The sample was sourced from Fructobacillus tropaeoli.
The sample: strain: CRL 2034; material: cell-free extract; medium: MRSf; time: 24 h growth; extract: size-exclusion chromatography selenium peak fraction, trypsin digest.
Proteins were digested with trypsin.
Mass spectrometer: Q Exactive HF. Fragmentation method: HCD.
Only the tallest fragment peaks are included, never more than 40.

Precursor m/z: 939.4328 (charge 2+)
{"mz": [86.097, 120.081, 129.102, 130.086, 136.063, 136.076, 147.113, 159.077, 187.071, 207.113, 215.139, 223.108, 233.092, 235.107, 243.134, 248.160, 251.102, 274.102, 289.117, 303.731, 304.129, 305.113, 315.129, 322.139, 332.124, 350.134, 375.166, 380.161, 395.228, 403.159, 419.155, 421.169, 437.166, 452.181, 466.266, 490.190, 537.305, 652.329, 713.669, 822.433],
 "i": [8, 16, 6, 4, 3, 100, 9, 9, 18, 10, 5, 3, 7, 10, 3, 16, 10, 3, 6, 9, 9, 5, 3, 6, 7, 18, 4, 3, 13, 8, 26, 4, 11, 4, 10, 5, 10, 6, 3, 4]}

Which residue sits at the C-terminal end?
K, lysine.

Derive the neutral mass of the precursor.
First m/z − 1.00728, then × 2: 1876.851 Da.

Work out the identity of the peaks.
86.097 = imm. L/I; 120.081 = imm. F; 129.102 = y1-H2O; 130.086 = y1-NH3; 136.076 = imm. Y; 147.113 = y1; 159.077 = a2; 187.071 = b2; 207.113 = internal AY-CO; 223.108 = internal YS-CO; 233.092 = internal YS-H2O; 235.107 = internal AY; 248.160 = y2; 251.102 = internal YS; 274.102 = internal SAD; 315.129 = internal ADQ; 322.139 = a3; 332.124 = b3-H2O; 350.134 = b3; 395.228 = y3; 419.155 = b4-H2O; 421.169 = internal FSAD; 437.166 = b4; 466.266 = y4; 537.305 = y5; 652.329 = y6; 822.433 = y8

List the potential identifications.
DAYSFSADQAGLDAAFTK
Posterior probability: 0.99

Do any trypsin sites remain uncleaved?
The peptide contains none.

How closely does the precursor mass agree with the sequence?
The calculated m/z equals 939.4312; accordingly, the error equals +1.7 ppm.